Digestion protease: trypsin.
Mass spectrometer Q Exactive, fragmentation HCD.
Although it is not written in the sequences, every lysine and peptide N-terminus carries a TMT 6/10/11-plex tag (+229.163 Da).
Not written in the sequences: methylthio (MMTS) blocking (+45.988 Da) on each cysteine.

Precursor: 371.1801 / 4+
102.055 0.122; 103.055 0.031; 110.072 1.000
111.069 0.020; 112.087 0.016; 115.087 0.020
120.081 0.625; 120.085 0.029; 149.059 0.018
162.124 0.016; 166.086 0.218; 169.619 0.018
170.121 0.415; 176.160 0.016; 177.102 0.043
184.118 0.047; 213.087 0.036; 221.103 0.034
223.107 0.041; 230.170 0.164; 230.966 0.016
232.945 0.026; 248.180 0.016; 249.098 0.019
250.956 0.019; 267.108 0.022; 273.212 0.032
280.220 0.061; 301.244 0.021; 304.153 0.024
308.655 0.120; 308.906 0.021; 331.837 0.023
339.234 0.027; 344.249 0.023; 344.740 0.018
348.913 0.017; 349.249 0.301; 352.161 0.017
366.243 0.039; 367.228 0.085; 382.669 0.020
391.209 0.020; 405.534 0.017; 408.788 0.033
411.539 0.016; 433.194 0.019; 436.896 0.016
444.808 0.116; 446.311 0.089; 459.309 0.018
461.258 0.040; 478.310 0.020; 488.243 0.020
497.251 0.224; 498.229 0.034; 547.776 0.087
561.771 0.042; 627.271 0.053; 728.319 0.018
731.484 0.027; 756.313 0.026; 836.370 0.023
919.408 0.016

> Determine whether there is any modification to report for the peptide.
No, none to report.

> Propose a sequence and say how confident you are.
HEERPDEHGF, 0.99

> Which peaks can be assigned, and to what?
102.06: imm(E)
110.07: imm(H)
112.09: imm(R-NH3)
120.08: imm(F)
166.09: y1
184.12: b1++
213.09: internal-PD
223.11: y2
230.17: intact tag
249.10: internal-EH-H2O
267.11: internal-EH
304.15: b3-H2O++
331.84: b6+++
339.23: a1
367.23: b1
391.21: b4++
488.24: b6-H2O++
497.25: b6++
498.23: internal-ERPD
561.77: b7++

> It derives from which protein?
Heat shock protein family B (small) member 6 (HSPB6, G1U1F6), residues 103 to 112.